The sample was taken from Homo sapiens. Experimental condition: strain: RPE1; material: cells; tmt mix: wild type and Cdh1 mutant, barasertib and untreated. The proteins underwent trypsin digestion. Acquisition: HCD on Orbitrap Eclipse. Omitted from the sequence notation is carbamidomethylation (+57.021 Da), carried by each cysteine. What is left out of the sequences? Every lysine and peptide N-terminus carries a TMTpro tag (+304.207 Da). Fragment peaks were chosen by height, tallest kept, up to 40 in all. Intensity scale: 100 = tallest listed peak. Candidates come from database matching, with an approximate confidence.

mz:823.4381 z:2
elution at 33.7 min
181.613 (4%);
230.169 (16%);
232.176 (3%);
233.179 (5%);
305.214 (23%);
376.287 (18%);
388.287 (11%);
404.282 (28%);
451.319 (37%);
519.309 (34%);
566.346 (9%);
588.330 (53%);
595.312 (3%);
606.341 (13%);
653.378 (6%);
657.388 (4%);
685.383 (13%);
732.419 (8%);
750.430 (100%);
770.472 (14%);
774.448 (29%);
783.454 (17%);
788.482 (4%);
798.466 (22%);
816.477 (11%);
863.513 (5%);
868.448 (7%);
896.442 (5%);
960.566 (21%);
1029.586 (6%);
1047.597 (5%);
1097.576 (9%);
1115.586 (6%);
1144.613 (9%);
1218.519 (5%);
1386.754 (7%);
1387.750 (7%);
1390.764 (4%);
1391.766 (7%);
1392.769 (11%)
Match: VDS(+79.97)PLPSDK
Estimated confidence: 99%
Not ruled out: none found
Formula: C57[13C]14H119N12[15N]4O25P; Monoisotopic mass: 1644.8621 Da; Error: -0.3 ppm; Backbone bonds with an ion: 8 of 8; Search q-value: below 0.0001; Observed mass: 1644.862 Da; Residues whose order the peaks leave open: none
Ion assignments:
tag ion	305.214
a1	376.287
b1	404.282
y1	451.319
b2	519.309
y2	566.346
b3-H3PO4	588.330
y3	653.378
b4-H3PO4	685.383
y4-H2O	732.419
y4	750.430
parent-H3PO4++	774.448
b5-H3PO4	798.466
y5	863.513
a5	868.448
b5	896.442
y6	960.566
y7-H3PO4	1029.586
b8-H3PO4	1097.576
y8-H3PO4	1144.613